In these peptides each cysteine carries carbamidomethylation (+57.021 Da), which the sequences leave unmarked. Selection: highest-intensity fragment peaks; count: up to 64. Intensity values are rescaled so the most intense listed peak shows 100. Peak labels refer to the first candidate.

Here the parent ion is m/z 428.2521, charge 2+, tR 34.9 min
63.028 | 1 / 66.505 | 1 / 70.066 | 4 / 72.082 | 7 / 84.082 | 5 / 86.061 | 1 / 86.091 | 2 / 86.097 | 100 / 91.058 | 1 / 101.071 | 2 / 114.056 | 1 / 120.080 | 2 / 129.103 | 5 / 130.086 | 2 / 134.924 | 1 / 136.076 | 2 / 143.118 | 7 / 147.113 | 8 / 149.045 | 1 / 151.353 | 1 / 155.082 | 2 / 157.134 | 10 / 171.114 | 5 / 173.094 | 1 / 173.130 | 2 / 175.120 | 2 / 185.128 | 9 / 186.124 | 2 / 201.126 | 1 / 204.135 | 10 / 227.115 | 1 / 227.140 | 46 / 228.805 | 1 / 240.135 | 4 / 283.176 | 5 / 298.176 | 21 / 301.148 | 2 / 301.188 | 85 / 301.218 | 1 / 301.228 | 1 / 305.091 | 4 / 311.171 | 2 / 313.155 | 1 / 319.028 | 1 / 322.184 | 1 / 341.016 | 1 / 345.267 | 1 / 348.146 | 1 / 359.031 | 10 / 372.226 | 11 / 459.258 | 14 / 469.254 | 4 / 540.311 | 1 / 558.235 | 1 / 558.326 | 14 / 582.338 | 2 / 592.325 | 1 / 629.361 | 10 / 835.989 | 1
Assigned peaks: 147.11 = y(1); 204.14 = y(2); 301.19 = y(3); 372.23 = y(4); 459.26 = y(5); 558.33 = y(6); 629.36 = y(7); 114.06 = b(1); 227.14 = b(2); 298.18 = b(3); 129.10 = y(1)-H2O; 130.09 = y(1)-NH3; 186.12 = y(2)-H2O; 283.18 = y(3)-H2O; 540.31 = y(6)-H2O; 86.06 = a(1); 143.12 = internal AV-CO; 155.08 = internal PG; 157.13 = internal LA-CO; 171.11 = internal AV; 185.13 = internal LA; 70.07 = imm P; 72.08 = imm V; 84.08 = imm K-NH3; 86.10 = imm L/I
Likeliest peptide: [Acetyl]-ALAVSAPGK
ID confidence: 99%
Elemental formula: C38H66N10O12
Calculated monoisotopic mass: 854.4862 Da
Precursor error: +4.1 ppm
Share of listed intensity explained: 85%
Organism: Sordaria macrospora

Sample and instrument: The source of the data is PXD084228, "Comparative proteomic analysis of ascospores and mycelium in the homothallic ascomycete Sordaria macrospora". The sample was taken from Sordaria macrospora. The sample: genotype: wild type; medium: SWG medium. The proteins underwent trypsin digestion. Tandem mass spectra were obtained on Q Exactive HF by means of HCD fragmentation.